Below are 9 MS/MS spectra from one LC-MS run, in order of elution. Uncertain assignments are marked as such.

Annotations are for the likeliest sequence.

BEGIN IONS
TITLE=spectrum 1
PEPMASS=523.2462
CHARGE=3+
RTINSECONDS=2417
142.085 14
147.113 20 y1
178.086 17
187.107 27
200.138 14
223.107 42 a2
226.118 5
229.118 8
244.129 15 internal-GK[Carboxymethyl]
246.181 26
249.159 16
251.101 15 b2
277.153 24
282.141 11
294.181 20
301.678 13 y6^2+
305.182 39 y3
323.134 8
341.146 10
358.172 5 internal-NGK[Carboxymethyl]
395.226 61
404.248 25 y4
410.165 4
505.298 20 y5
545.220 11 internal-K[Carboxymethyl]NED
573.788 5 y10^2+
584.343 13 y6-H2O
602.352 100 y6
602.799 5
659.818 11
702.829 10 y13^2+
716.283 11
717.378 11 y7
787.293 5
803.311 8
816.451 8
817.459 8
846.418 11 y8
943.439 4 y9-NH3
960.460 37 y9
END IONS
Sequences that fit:
- YSNGK[Carboxymethyl]NEDPTVGTK, 75%

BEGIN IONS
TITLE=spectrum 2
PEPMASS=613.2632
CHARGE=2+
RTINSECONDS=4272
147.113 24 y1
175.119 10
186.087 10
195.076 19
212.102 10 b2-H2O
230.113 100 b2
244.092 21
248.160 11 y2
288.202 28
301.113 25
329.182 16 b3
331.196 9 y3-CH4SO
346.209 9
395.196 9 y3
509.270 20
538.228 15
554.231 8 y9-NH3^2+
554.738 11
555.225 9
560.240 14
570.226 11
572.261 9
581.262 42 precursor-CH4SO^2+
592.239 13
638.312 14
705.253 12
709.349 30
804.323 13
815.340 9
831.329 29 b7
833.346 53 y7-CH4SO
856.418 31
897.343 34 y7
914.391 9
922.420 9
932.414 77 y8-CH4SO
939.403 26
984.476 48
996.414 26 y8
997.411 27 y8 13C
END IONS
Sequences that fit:
- TQVSMFDM[Oxidation]TK plus a sodium ion in place of a proton (+21.982 Da), site not determined, 85%

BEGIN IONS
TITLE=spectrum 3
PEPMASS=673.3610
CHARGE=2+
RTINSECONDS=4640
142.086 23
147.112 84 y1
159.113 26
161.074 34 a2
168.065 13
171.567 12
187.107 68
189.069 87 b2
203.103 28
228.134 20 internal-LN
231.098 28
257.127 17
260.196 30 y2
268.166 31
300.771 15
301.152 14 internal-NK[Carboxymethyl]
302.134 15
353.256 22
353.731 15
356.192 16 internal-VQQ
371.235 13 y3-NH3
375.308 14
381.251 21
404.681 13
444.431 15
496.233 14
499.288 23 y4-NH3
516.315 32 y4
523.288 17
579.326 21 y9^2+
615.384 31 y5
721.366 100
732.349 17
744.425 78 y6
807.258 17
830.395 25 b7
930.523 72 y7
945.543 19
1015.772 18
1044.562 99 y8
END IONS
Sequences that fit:
- GMLNK[Carboxymethyl]EVQQLK, 75%

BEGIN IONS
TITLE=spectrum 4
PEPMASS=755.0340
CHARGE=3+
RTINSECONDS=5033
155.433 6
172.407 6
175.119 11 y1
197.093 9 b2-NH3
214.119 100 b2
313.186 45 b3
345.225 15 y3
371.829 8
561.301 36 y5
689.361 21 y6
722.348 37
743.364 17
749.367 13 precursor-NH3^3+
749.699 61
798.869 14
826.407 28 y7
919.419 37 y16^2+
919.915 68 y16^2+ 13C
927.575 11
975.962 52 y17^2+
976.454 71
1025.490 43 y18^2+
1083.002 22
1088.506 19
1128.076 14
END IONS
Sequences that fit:
- VNVLNQEISETTSHQSEGIR, carrying a sodium ion in place of a proton (+21.982 Da) at an undetermined site, 40%

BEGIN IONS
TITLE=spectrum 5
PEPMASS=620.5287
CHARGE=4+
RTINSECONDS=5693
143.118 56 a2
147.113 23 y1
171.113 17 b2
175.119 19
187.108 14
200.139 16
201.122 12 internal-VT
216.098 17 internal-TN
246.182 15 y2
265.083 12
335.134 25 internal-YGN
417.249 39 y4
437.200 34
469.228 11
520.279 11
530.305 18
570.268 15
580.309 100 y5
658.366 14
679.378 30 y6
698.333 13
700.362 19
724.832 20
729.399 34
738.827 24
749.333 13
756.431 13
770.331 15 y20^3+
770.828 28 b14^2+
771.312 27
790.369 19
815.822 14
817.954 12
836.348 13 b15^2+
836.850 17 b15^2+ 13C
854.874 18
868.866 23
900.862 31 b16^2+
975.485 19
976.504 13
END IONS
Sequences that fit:
- GLTNVTVGYHM[Oxidation]SPEMEVYGNVK with a calcium ion in place of two protons (+37.947 Da) (unlocalised), 25%
- GLTNVTVGYHMSPEM[Oxidation]EVYGNVK, carrying a calcium ion in place of two protons (+37.947 Da) at an undetermined site, 15%

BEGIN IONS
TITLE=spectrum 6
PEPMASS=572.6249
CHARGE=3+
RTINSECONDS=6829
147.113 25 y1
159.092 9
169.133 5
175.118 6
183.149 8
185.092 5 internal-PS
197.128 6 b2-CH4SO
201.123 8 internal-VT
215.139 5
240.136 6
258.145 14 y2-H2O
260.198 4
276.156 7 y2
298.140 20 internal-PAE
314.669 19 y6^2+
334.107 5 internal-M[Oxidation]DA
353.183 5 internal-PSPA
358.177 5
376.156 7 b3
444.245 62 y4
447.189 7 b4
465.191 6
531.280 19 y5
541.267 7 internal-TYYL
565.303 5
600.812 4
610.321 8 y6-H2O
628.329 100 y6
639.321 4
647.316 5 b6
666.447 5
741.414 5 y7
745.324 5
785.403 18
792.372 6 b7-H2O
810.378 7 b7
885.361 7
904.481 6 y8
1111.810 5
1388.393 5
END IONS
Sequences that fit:
- LM[Oxidation]DAVTYYLPSPAEK with an M+2 precursor, 90%
Molecular formula: C78H120N16O25S

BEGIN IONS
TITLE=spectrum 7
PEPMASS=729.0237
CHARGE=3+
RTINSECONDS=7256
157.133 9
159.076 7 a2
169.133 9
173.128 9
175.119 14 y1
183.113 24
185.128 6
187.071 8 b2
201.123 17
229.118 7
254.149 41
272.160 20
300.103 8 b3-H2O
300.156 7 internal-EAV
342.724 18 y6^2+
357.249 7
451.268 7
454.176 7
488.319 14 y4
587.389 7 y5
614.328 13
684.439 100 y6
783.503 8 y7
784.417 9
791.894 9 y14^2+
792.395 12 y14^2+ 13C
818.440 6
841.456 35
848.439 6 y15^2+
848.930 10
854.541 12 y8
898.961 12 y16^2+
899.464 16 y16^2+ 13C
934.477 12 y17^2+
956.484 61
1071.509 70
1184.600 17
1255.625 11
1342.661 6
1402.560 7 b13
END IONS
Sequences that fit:
- EGMATIYNENGEAVPVTVLR with a sodium ion in place of a proton (+21.982 Da); the site is not settled, 90%

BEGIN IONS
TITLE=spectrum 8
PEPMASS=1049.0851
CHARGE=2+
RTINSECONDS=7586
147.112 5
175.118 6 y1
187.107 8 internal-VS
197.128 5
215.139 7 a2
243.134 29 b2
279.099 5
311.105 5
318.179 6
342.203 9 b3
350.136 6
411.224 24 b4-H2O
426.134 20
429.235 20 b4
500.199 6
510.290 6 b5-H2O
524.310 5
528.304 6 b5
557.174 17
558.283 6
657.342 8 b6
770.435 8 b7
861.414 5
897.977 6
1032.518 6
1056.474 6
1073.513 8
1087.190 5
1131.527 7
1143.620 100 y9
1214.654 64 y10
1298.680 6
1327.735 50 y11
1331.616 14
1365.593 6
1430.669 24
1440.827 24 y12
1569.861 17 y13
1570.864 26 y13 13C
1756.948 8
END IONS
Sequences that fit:
- IEVSVELIAPIAMEK[Carbamidomethyl]ELR, 70%

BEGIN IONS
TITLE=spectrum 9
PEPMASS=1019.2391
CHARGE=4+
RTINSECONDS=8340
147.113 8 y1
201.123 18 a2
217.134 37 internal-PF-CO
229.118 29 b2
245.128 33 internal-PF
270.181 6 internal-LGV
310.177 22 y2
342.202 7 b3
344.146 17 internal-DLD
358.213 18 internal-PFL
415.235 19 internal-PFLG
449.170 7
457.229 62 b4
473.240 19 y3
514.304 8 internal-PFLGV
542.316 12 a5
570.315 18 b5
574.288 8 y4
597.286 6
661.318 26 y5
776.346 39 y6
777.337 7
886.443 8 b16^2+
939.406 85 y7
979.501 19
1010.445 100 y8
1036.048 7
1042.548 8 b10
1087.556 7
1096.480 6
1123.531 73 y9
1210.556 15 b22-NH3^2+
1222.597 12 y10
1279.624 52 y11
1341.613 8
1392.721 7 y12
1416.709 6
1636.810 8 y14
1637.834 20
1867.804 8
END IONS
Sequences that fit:
- LDLDISATNVQNMIDKN[Deamidated]GNYSEPFLGVLAYDSTYYK with an M+1 precursor, 60%
- LDLDISATNVQNMIDKNGN[Deamidated]YSEPFLGVLAYDSTYYK with an M+1 precursor, 10%
- LDLDISATNVQN[Deamidated]MIDKNGNYSEPFLGVLAYDSTYYK with an M+1 precursor, 10%

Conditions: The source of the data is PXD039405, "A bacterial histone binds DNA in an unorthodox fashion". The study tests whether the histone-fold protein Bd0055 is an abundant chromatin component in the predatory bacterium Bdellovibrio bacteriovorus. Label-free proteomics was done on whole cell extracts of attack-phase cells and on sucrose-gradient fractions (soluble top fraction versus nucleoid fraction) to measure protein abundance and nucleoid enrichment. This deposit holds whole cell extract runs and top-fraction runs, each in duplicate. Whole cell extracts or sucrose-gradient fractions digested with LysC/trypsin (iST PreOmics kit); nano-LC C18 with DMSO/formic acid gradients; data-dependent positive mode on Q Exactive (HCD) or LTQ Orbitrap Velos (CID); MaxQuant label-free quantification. Experimental condition: organism: Bdellovibrio bacteriovorus; material: cells; extract: whole cell extract; method: Q Exactive, HCD, 120 min gradient. enzyme=trypsin. Fragmentation was carried out by HCD.